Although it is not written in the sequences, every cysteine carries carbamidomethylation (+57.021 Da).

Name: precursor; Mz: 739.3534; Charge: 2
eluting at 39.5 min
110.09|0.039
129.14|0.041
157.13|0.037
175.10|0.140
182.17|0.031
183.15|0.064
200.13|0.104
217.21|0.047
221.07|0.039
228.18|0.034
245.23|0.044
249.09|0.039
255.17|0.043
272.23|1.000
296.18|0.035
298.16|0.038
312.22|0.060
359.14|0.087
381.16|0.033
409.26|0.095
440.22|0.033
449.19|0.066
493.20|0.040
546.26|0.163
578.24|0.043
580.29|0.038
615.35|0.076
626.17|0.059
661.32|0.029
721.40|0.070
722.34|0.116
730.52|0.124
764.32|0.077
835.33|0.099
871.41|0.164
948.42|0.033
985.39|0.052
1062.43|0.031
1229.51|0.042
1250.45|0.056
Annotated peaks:
Imm-H 110.09
y1-H2O 157.13
y1 175.10
a2 221.07
b2 249.09
y2 312.22
y3 409.26
b4 493.20
y4 546.26
y10++ 615.35
y5 661.32
parent-H2O++ 730.52
y7 871.41
y8 985.39
y10 1229.51
Putative IDs:
#1 M(ox)TPFNPIDHPHR (firm, 99%)
Formula: C65H96N20O18S | Theoretical neutral mass: 1476.6932 Da | Matched intensity: 33% | Backbone bonds with an ion: 8 of 11 | Order not fixed by the main ion series: M1-T2, P3-F4, P6-I7

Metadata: The biological source of the sample is Salmonella phage SPN3US. Recorded for this sample: material: cells; medium: M9CA medium with glucose. The proteins underwent trypsin digestion. Measurements were performed with Orbitrap Fusion Lumos as the instrument. Fragments were measured at unit resolution, so match them within 0.5 m/z.